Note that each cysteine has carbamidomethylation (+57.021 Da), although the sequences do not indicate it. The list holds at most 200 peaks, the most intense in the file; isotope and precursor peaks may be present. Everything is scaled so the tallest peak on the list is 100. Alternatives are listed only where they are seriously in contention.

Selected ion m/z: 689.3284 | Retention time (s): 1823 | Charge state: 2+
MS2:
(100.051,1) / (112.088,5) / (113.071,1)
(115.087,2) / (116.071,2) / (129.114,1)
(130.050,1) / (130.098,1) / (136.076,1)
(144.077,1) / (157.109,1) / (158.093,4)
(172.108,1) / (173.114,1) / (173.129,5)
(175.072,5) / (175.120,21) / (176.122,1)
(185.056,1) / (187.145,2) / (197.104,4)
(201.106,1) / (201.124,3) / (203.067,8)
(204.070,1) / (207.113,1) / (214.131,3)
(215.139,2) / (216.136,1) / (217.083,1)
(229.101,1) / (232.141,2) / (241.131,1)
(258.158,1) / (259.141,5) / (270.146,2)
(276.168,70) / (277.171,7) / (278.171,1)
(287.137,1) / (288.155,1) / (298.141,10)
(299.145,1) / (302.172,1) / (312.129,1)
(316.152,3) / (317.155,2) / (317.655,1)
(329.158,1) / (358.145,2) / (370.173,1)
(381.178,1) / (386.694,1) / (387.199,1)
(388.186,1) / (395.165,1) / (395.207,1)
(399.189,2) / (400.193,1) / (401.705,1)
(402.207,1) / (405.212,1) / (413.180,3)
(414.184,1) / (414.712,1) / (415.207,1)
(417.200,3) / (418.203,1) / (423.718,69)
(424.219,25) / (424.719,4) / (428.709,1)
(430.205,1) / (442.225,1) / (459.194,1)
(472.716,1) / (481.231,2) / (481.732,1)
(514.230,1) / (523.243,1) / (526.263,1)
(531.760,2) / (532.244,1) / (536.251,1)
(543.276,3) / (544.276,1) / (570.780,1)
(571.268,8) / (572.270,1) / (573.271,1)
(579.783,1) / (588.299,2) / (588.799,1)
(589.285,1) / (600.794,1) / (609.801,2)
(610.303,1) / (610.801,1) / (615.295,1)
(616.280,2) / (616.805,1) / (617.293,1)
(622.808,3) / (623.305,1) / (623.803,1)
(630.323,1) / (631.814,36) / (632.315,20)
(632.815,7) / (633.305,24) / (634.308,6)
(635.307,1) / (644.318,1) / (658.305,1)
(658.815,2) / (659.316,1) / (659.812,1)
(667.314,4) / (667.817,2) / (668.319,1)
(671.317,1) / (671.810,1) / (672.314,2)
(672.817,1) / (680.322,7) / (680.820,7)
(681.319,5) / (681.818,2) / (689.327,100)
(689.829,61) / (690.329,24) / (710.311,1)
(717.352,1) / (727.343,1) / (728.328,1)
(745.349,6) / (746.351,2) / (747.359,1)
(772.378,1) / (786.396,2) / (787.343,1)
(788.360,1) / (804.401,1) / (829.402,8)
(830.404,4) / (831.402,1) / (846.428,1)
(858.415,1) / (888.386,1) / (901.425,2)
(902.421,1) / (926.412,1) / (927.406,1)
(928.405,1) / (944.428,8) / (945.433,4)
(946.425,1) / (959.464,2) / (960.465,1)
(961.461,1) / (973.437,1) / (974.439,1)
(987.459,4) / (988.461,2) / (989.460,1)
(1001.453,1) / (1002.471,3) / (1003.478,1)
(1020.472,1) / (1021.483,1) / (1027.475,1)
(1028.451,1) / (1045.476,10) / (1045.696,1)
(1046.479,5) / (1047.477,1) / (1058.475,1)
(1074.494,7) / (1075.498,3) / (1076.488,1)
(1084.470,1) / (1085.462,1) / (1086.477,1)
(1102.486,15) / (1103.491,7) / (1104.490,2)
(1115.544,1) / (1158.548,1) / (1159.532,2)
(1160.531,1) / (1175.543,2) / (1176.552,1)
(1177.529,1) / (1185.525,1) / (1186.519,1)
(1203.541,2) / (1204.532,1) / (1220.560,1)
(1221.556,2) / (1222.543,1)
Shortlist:
1) DSLTDGRPMETR (99%)
Modified residues: none
Elemental formula: C54H92N18O22S
Calculated mass: 1376.6354 Da
Precursor mass error: +4.9 ppm
Explained intensity: 86%
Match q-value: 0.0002
Taxon: Kuenenia stuttgartiensis
Observed mass: 1376.642 Da
Residues the ladder does not order: none
Fragment matches:
112.088 R-NH3 immonium
129.114 R immonium
157.109 y1-H2O
158.093 y1-NH3
173.129 internal SL-CO
175.072 a2
175.120 y1
176.122 y1 M+1
185.056 b2-H2O
187.145 internal LT-CO
201.106 internal PM-CO
201.124 internal SL
203.067 b2
204.070 b2 M+1
214.131 internal GR
215.139 internal LT
217.083 internal TD
229.101 internal PM
258.158 y2-H2O
259.141 y2-NH3
276.168 y2
277.171 y2 M+1
278.171 y2 M+2
288.155 a3
298.141 b3-H2O
299.145 b3-H2O M+1
302.172 internal SLT
316.152 b3
329.158 internal DGR
358.145 internal PME
386.694 y6-NH3^2
387.199 y3-H2O
388.186 y3-NH3
395.207 y6^2
399.189 b4-H2O
400.193 b4-H2O M+1
405.212 y3
414.712 y7-H2O^2
415.207 y7-NH3^2
417.200 b4
418.203 b4 M+1
423.718 y7^2
424.219 y7^2 M+1
424.719 y7^2 M+2
430.205 internal TDGR
442.225 internal GRPM
459.194 internal PMET
472.716 y8-NH3^2
481.231 y8^2
481.732 y8^2 M+1
523.243 y9-NH3^2
531.760 y9^2
536.251 y4
579.783 y10-NH3^2
588.299 y10^2
588.799 y10^2 M+1
615.295 y5-H2O
616.280 y5-NH3
622.808 y11-H2O^2
623.305 y11-H2O^2 M+1
623.803 y11-H2O^2 M+2
631.814 y11^2
632.315 y11^2 M+1
632.815 y11^2 M+2
633.305 y5
634.308 y5 M+1
635.307 y5 M+2
680.322 parent-H2O^2
680.820 parent-NH3^2
681.319 parent-NH3^2 M+1
681.818 parent-NH3^2 M+2
689.327 parent^2
689.829 parent^2 M+1
690.329 parent^2 M+2
717.352 a7
727.343 b7-H2O
728.328 b7-NH3
745.349 b7
746.351 b7 M+1
747.359 b7 M+2
772.378 y6-NH3
829.402 y7-NH3
830.404 y7-NH3 M+1
831.402 y7-NH3 M+2
846.428 y7
944.428 y8-NH3
945.433 y8-NH3 M+1
973.437 b9
974.439 b9 M+1
1045.476 y9-NH3
1046.479 y9-NH3 M+1
1047.477 y9-NH3 M+2
1074.494 a10
1075.498 a10 M+1
1084.470 b10-H2O
1102.486 b10
1103.491 b10 M+1
1104.490 b10 M+2
1175.543 a11
1176.552 a11 M+1
1185.525 b11-H2O
1186.519 b11-NH3
1203.541 b11

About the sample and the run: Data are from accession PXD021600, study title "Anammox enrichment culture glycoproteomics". The study covers Candidatus Kuenenia stuttgartensis and Candidatus Brocadia sapporoensis. Sample details: material: enrichment culture biomass. Proteolytic enzyme: trypsin. MS/MS on Q Exactive, fragmentation by HCD.